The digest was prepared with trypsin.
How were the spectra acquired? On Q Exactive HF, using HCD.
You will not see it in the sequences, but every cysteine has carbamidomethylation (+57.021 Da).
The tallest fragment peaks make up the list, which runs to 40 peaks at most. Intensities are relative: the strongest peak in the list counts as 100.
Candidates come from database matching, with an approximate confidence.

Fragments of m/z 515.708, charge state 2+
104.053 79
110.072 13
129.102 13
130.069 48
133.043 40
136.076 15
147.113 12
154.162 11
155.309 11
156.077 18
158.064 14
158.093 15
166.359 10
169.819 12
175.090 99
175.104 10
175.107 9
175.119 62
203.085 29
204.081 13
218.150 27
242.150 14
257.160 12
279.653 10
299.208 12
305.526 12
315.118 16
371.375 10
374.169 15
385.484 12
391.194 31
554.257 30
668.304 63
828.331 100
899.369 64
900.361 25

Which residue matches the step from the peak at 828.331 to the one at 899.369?
That is a gap of 71.038, so it matches alanine (A) (residue mass 71.037).

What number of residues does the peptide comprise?
Its length is 8 residues.

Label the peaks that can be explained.
y1 +R = 175.119; y3 +SE = 391.194; y4 +Y = 554.257; y5 +N = 668.304; y6 +C = 828.331; y7 +A = 899.369; b2 +MA = 203.085; y1-NH3 = 158.093; y3-NH3 = 374.169; a2 = 175.090; imm(M) = 104.053; imm(C(cam)) = 133.043; imm(Y) = 136.076

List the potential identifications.
MACNYSER
Probability: 0.99

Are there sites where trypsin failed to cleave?
No.

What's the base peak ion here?
m/z 828.331 is due to y6, that is, the last 6 residues (CNYSER), charge 1+.

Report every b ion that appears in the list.
b2.